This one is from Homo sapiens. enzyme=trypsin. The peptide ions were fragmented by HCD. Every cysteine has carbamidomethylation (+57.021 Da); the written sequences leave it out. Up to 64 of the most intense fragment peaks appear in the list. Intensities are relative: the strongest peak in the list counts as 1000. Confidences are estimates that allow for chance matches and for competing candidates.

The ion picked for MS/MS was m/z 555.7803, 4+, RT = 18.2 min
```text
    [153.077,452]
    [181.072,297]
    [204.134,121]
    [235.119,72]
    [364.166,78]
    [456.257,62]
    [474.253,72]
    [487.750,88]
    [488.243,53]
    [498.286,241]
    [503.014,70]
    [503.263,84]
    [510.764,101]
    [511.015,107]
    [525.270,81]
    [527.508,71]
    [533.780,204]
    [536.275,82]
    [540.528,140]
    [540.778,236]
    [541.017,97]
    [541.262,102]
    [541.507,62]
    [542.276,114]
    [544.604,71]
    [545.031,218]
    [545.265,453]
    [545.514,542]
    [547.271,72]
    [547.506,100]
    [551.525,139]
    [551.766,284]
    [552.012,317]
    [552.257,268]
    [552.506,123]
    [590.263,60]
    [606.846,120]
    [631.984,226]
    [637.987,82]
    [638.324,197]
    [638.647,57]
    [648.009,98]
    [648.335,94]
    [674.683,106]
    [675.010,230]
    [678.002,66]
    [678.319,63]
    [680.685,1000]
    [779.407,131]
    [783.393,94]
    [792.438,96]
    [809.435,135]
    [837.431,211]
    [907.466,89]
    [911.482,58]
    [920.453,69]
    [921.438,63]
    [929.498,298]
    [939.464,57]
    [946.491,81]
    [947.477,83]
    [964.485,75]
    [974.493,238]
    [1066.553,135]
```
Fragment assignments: 153.077 (a1); 181.072 (b1); 510.764 (y19++++); 511.015 (y19++++ iso1); 525.270 (y8-NH3++); 533.780 (y8++); 551.525 (p-NH3++++); 648.335 (y18+++); 680.685 (y19+++); 792.438 (y6); 911.482 (y7-H2O); 929.498 (y7); 1066.553 (y8)
Sequence: [+43.0058]-HPGGRGNAGGLHHHRINFDK (prob. 90%)
PTMs: carbamylation on the N-terminus; Theoretical neutral mass: 2219.0957 Da; Precursor mass error: -1.6 ppm; Bond coverage: 5 of 19; Protein: Large ribosomal subunit protein uL15 (RPL27A, P46776); Position in protein: 28-47; Precursor neutral mass: 2219.092 Da; Order not shown by the fragments: G3-H12, R15-K20